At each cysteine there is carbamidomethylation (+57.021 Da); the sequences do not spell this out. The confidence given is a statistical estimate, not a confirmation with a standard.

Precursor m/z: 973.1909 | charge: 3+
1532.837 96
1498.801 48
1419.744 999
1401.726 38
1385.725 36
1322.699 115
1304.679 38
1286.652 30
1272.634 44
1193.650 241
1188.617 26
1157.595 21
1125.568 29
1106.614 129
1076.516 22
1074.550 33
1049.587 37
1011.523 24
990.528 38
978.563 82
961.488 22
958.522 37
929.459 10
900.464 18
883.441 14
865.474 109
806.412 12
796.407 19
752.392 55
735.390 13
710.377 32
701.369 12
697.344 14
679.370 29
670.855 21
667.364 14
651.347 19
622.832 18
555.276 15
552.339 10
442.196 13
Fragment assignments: 651.35 y5, 752.39 y6, 865.47 y7, 978.56 y8, 1049.59 y9, 1106.61 y10, 1193.65 y11, 1322.70 y12, 1419.74 y13, 710.38 y13^2, 1532.84 y14, 1304.68 y23^2, 552.34 b5, 667.36 b6, 796.41 b7, 883.44 b8, 1011.52 b9, 1125.57 b10, 1272.63 b11, 1385.73 b12, 1498.80 b13, 1401.73 y13-H2O, 701.37 y13-H2O^2, 961.49 b18-H2O^2, 555.28 internal-PESGAI
Candidates, best first: {"VPLLEDESKNFLLPESGAILTYLAER": "99%"}
Mass error: +0.8 ppm; Share of listed intensity explained: 87%; Bonds covered: 18 of 25; Protein: GST N-terminal domain-containing protein (PPAR00522_LOCUS17437, A0A7S0VEM9); Position in protein: 54-79; Observed mass: 2916.551 Da

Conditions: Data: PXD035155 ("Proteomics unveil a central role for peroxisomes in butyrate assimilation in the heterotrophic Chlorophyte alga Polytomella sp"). The sample under study is from Polytomella sp. SAG 198.80. Recorded for this sample: strain: SAG 198.80; material: cells; medium: HBP medium with butyrate (1 gC/L); time: exponential growth phase. Protease for the digest: trypsin. MS/MS acquired on Q Exactive HF.